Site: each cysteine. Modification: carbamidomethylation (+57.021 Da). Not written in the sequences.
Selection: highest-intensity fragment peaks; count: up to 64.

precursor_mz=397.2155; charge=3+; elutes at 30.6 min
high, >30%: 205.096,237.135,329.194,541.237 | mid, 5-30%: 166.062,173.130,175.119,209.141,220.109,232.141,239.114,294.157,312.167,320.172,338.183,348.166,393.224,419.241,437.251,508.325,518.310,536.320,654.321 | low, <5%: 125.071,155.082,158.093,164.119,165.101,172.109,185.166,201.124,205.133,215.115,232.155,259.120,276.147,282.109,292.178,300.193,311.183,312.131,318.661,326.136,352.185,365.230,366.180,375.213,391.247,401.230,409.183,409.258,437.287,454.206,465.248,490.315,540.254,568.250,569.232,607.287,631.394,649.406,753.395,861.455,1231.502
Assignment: VHTVVIN[-17.0265]DPGR
Chance of being right: 65%
Next best: none close
Assigned peaks:
m/z 175.119: y1
m/z 232.141: y2
m/z 329.194: y3
m/z 165.101: y3++
m/z 541.237: y5
m/z 654.321: y6
m/z 753.395: y7
m/z 237.135: b2
m/z 338.183: b3
m/z 437.251: b4
m/z 536.320: b5
m/z 649.406: b6
m/z 861.455: b8
m/z 158.093: y1-NH3
m/z 215.115: y2-NH3
m/z 311.183: y3-H2O
m/z 312.167: y3-NH3
m/z 318.661: y6-H2O++
m/z 320.172: b3-H2O
m/z 419.241: b4-H2O
m/z 518.310: b5-H2O
m/z 631.394: b6-H2O
m/z 209.141: a2
m/z 409.258: a4
m/z 508.325: a5
m/z 155.082: internal PG
m/z 173.130: internal TV-CO
m/z 201.124: internal TV
m/z 239.114: internal HT
m/z 300.193: internal TVV
m/z 326.136: internal IN[-17.0265]D

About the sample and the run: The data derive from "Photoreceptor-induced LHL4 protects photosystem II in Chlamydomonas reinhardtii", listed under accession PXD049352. The sample was obtained from Chlamydomonas reinhardtii. Cleaved with trypsin. The mass spectrometer used for acquisition was Orbitrap Exploris 480.